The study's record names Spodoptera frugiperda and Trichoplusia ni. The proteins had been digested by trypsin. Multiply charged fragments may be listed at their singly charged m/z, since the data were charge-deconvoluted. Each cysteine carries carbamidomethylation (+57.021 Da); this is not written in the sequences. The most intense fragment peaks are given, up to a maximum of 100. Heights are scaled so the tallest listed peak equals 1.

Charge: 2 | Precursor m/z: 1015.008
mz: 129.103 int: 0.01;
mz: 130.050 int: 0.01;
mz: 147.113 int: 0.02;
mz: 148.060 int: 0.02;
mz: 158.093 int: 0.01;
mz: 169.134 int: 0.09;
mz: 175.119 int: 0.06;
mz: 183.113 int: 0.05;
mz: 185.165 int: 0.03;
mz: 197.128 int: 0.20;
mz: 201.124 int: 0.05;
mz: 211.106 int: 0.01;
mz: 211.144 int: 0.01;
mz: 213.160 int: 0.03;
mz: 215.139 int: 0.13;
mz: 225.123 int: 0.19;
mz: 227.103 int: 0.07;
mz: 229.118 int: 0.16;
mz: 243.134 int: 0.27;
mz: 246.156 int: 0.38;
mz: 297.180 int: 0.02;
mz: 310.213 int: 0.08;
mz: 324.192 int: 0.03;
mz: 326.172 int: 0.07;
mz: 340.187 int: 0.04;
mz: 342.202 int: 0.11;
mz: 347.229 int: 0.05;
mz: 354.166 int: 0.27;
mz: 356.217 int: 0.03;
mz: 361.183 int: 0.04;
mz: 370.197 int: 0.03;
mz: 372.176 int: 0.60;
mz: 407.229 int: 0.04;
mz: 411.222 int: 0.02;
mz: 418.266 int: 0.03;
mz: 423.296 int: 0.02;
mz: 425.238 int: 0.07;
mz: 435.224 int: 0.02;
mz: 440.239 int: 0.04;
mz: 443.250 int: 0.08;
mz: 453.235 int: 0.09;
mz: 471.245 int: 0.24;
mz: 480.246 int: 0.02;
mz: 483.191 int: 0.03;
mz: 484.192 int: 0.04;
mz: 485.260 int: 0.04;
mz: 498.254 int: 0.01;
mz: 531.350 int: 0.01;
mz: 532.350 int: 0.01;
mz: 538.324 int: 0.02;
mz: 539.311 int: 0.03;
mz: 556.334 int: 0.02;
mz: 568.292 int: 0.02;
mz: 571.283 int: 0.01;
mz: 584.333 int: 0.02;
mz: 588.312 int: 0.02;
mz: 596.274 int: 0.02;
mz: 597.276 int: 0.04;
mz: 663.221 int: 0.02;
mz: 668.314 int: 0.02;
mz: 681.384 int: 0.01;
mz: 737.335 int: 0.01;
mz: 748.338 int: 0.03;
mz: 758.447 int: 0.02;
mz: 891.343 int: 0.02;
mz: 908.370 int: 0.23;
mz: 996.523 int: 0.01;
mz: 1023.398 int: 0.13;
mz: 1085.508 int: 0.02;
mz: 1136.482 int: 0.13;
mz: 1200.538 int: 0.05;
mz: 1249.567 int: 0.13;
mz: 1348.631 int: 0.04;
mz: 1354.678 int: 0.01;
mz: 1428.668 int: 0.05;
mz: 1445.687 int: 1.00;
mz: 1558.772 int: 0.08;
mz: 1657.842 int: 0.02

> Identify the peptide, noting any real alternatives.
ELEVIPVLLDCCNIDAR (99%)

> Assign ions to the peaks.
175.119 y1 +R, 246.156 y2 +A, 361.183 y3 +D, 588.312 y5 +NI, 748.338 y6 +C, 908.370 y7 +C, 1023.398 y8 +D, 1136.482 y9 +L, 1249.567 y10 +L, 1348.631 y11 +V, 1445.687 y12 +P, 1558.772 y13 +I, 1657.842 y14 +V, 243.134 b2 +EL, 372.176 b3 +E, 471.245 b4 +V, 584.333 b5 +I, 681.384 b6 +P, 158.093 y1-NH3, 571.283 y5-NH3, 891.343 y7-NH3, 1428.668 y12-NH3, 225.123 b2-H2O, 354.166 b3-H2O, 453.235 b4-H2O, 215.139 a2, 443.250 a4, 556.334 a5, 169.134 int. PV-CO, 185.165 int. VI-CO, 197.128 int. PV, 201.124 int. EV-CO, 211.106 int. EV-H2O, 211.144 int. IP, 213.160 int. VI, 229.118 int. EV, 310.213 int. VIP, 324.192 int. LEV-H2O, 342.202 int. LEV, 423.296 int. IPVL, 538.324 int. PVLLD

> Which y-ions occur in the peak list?
y1, y2, y3, y5, y6, y7, y8, y9, y10, y11, y12, y13 and y14.

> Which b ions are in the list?
b2, b3, b4, b5 and b6.